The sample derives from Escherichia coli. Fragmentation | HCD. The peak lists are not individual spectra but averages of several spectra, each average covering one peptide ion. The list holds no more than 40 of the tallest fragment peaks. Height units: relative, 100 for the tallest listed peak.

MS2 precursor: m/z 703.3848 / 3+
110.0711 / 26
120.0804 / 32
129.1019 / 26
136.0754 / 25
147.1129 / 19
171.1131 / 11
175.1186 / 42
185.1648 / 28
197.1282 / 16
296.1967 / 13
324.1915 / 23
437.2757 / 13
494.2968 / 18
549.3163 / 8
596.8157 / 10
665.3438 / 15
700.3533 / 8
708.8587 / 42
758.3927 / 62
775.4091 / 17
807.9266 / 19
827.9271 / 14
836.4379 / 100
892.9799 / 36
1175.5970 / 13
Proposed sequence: E[-18.0106]LVLGVVSHNFRPEFINR (confidence 99%)
Formula: C97H150N28O25 | Explained intensity: 85% | Bonds covered: 10 of 17 | Protein match: Chaperone protein ClpB (clpB, P63284) | Order not fixed by the main ion series: E1-V3, N10-R12, P13-E14, F15-N17
Explained peaks:
110.0711 → H immonium
120.0804 → F immonium
171.1131 → LG internal
175.1186 → y1
197.1282 → a2
296.1967 → a3
324.1915 → b3
437.2757 → b4
494.2968 → b5
549.3163 → y4
596.8157 → y9++
665.3438 → y10++
700.3533 → y11-NH3++
708.8587 → y11++
758.3927 → y12++
775.4091 → y6
807.9266 → y13++
827.9271 → y14-NH3++
836.4379 → y14++
892.9799 → y15++
1175.5970 → y9-NH3